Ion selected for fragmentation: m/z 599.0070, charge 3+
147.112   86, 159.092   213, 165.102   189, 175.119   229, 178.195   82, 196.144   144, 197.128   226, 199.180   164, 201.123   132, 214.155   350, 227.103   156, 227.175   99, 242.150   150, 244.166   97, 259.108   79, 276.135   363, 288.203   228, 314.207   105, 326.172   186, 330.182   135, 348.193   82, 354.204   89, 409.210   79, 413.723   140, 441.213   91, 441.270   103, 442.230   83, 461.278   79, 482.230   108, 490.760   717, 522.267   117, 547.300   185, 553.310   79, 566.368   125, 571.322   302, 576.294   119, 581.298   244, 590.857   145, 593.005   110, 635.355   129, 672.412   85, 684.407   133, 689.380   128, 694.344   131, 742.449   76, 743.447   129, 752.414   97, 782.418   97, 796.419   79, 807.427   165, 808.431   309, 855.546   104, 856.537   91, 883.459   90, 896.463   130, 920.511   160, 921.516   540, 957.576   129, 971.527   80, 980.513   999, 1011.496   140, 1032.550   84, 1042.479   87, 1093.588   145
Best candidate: QIFSLIIPGHINC[Propionamide]IR 75%
Fragment matches:
175.119	y1
288.203	y2
576.294	y4
689.380	y5
413.723	y6++
883.459	y7
442.230	y7++
980.513	y8
490.760	y8++
1093.588	y9
547.300	y9++
242.150	b2
571.322	b5-H2O
684.407	b6-H2O
214.155	a2
593.005	p-H2O+++
314.207	SLI internal
330.182	IFS-H2O internal
348.193	IFS internal
461.278	IFSL internal

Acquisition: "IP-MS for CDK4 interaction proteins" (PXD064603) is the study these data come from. The sample was prepared from Homo sapiens. Experimental condition: strain: HEK-293T; material: cells; genotype: Flag-CDK4 overexpression; treatment: anti-Flag immunoprecipitation; time: 48 h after transfection; extract: Flag M2-agarose pull-down, SDS-PAGE. Digested with trypsin. Instrument used: Orbitrap Fusion Lumos. Fragmentation used: HCD.